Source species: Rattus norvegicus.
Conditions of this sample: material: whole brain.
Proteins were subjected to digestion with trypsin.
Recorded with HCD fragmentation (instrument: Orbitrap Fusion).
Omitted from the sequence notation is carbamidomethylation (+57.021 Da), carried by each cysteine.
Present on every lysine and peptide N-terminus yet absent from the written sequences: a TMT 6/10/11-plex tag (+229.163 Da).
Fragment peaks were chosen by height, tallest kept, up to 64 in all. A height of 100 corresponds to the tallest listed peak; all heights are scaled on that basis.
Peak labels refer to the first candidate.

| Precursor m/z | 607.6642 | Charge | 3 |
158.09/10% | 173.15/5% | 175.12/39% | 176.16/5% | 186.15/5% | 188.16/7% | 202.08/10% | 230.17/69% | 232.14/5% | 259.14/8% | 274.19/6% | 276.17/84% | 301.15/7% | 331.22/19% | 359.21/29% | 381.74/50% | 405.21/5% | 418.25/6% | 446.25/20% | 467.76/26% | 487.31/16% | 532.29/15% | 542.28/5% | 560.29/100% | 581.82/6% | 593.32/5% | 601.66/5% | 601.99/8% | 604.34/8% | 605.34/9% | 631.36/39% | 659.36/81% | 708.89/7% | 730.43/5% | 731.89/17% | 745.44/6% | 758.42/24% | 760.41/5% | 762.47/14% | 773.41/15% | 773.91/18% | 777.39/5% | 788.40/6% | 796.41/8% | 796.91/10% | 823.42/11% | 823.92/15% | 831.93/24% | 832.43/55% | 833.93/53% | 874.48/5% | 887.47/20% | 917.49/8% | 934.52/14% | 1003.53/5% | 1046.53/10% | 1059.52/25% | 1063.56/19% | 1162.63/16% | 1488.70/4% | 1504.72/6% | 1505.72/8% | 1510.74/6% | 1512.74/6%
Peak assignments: 175.12 -> y1, 276.17 -> y2, 405.21 -> y3, 762.47 -> y4, 381.74 -> y4^2, 934.52 -> y6, 467.76 -> y6^2, 1063.56 -> y7, 1162.63 -> y8, 581.82 -> y8^2, 731.89 -> y11^2, 359.21 -> b1, 446.25 -> b2, 560.29 -> b3, 659.36 -> b4, 758.42 -> b5, 887.47 -> b6, 1059.52 -> b8, 708.89 -> b9^2, 773.41 -> b10^2, 158.09 -> y1-17, 259.14 -> y2-17, 745.44 -> y4-17, 917.49 -> y6-17, 1046.53 -> y7-17, 542.28 -> b3-18, 331.22 -> a1, 418.25 -> a2, 631.36 -> a4, 730.43 -> a5, 601.66 -> p-18^3, 601.99 -> p-17^3, 202.08 -> internal SN, 301.15 -> internal SNV, 487.31 -> internal KE, 230.17 -> whole tag, 773.91 -> b10^2+i
First choice: ESNVVEGDKETR (confidence 0.99)
PTMs: only the fixed ones; Molecular formula: C70[13C]8H131N19[15N]2O28; Calculated mass: 1819.9682 Da; Error: +1.4 ppm; Order taken from the database: G7-D8